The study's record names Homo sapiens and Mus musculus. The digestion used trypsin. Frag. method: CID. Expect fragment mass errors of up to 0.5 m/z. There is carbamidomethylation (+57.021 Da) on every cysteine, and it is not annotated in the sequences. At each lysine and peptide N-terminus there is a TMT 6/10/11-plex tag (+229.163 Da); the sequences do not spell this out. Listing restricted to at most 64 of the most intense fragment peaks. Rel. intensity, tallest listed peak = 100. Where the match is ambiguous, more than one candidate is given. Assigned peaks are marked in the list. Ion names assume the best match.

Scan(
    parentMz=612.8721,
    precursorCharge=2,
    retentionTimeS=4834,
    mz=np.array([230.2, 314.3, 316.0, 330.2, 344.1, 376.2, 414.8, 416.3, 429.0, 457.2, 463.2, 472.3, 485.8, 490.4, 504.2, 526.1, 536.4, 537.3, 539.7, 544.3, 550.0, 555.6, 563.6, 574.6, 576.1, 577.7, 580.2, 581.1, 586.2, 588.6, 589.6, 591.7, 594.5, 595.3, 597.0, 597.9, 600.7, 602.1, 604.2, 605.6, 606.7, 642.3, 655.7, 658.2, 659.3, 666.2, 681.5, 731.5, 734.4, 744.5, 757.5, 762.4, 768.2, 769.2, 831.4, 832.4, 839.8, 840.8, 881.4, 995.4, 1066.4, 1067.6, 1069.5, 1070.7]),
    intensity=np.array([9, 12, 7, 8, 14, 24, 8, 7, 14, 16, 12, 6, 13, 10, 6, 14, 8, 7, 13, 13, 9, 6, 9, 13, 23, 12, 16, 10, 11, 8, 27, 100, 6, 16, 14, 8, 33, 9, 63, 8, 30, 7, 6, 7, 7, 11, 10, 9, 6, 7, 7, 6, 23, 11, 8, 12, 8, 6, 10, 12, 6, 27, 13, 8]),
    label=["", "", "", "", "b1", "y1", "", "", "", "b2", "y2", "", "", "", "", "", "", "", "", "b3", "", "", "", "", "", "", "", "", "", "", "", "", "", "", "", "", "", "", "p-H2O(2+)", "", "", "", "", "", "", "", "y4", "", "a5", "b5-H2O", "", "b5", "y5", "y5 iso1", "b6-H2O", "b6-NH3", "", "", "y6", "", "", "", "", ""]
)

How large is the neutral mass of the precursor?
By the relation M = (m/z − 1.00728) × 2, M is 1223.730 Da.

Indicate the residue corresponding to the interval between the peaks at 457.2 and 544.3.
The interval measures 87.1 and matches serine (S), residue mass 87.0.

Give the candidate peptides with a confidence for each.
- NLSAFSK - 0.95

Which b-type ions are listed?
b1, b2, b3 and b5.

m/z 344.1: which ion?
The signal at m/z 344.1 corresponds to b1, namely the first residue (N), charge 1+.